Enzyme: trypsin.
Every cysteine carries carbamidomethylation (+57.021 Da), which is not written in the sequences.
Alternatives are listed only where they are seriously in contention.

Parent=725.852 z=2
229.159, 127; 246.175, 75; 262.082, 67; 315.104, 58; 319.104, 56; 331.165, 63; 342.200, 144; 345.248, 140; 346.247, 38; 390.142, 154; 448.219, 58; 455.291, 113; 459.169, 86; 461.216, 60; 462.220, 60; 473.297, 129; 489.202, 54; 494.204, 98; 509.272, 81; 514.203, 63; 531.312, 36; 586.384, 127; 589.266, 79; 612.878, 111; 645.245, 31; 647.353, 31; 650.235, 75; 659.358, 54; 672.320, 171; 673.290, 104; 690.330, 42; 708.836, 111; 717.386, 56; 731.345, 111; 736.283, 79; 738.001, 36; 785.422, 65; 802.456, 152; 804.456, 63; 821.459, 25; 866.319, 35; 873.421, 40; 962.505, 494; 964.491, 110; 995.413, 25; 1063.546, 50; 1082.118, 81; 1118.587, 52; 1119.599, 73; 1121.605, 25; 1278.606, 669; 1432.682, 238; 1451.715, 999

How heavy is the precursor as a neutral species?
Using (m/z − 1.00728) × 2, the mass is 1449.689 Da.

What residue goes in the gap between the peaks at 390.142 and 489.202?
The spacing comes out at 99.060. That corresponds to valine (V), residue mass 99.068.

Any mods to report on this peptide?
No reportable modification.

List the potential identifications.
ATCGVCSELQVVK (confidence 99%)

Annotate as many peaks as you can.
y3 = 345.25, y4 = 473.30, y5 = 586.38, y7 = 802.46, y8 = 962.51, y10 = 1118.59, y11 = 1278.61, y12++ = 690.33, b4 = 390.14, b5 = 489.20, b7 = 736.28, y7-NH3 = 785.42, b3-H2O = 315.10, a5 = 461.22, internal-TCG = 319.10

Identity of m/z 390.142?
That peak, m/z 390.142, is b4: the first 4 residues (ATCG), charge 1+.

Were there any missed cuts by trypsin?
None were missed.

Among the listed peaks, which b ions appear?
b4, b5 and b7.

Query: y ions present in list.
y3, y4, y5, y7, y8, y10, y11 and y12.